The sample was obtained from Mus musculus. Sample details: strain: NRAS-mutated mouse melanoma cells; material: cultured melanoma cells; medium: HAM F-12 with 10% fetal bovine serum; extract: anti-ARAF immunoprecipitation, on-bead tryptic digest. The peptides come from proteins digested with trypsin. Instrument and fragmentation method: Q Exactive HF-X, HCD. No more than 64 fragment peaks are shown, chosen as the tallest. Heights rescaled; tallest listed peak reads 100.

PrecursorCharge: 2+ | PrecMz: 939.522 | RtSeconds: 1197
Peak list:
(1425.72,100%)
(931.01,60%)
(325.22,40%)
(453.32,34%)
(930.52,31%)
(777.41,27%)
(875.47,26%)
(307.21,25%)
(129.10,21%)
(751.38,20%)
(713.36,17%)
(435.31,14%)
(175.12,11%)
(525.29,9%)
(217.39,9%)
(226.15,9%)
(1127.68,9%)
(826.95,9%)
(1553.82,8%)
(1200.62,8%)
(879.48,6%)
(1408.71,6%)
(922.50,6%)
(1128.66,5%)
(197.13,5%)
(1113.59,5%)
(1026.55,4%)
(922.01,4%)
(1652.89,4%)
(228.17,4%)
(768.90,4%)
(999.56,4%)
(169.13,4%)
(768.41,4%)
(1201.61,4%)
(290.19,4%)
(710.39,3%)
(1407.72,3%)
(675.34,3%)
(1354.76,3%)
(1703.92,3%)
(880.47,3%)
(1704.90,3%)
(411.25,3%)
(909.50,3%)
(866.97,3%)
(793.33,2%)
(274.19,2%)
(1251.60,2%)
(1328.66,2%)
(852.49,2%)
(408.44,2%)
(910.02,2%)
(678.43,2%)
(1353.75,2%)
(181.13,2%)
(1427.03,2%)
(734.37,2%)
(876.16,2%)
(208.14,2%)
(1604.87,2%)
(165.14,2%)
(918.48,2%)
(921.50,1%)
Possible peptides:
* KPVKPQSSFKPENHVR (confidence 99%)
Theoretical neutral mass: 1877.0272 Da; Intensity explained: 82%; Order taken from the database: P11-E12
Matched peaks: 169.13 (internal-PV-CO), 175.12 (y1), 197.13 (internal-PV), 208.14 (b2-H2O), 226.15 (b2), 228.17 (internal-VK), 274.19 (y2), 307.21 (b3-H2O), 325.22 (b3), 411.25 (y3), 435.31 (b4-H2O), 453.32 (b4), 525.29 (y4), 675.34 (internal-PQSSFK), 678.43 (b6), 713.36 (y12^2), 751.38 (y6), 768.41 (y13-H2O^2), 768.90 (y13-NH3^2), 777.41 (y13^2), 826.95 (y14^2), 852.49 (b8), 875.47 (y15^2), 879.48 (y7), 930.52 (precursor-H2O^2), 931.01 (precursor-NH3^2), 999.56 (b9), 1026.55 (y8), 1113.59 (y9), 1328.66 (y11), 1353.75 (b12), 1354.76 (b12 M+1), 1407.72 (y12-H2O), 1425.72 (y12), 1553.82 (y13), 1652.89 (y14), 1703.92 (b15)